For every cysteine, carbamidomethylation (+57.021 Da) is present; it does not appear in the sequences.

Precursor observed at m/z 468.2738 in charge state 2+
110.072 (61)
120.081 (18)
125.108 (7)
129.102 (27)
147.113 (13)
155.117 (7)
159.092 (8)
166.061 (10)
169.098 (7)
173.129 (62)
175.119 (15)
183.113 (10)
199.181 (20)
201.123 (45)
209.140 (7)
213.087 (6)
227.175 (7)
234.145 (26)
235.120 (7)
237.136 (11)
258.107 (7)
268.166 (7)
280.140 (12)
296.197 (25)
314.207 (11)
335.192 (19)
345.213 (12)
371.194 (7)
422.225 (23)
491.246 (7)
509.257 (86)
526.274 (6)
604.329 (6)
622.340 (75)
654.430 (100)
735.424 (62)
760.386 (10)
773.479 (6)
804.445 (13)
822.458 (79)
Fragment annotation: 147.113 (y(1) +K); 234.145 (y(2) +S); 335.192 (y(3) +T); 422.225 (y(4) +S); 509.257 (y(5) +S); 622.340 (y(6) +L); 735.424 (y(7) +L); 822.458 (y(8) +S); 201.123 (b(2) +LS); 314.207 (b(3) +L); 129.102 (y(1)-H2O); 491.246 (y(5)-H2O); 604.329 (y(6)-H2O); 804.445 (y(8)-H2O); 183.113 (b(2)-H2O); 296.197 (b(3)-H2O); 173.129 (a(2)); 199.181 (int(LL-CO)); 227.175 (int(LL))
Potential peptides: {"LSLLSSTSK": "99%"}
PTMs: none | Intensity explained: 65% | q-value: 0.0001 | Measured neutral mass: 934.533 Da

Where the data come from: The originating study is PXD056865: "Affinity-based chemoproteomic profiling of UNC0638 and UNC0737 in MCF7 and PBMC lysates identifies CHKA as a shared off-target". Organism of origin: Homo sapiens. Recorded for this sample: strain: MCF7; material: whole cell lysate; extract: affinity pull-down on immobilised UNC0965 (biotinylated UNC0638). For digestion, trypsin was used. Tandem mass spectra were obtained on Q Exactive. Fragment m/z values are singly charged equivalents where a charge could be assigned, and as recorded otherwise.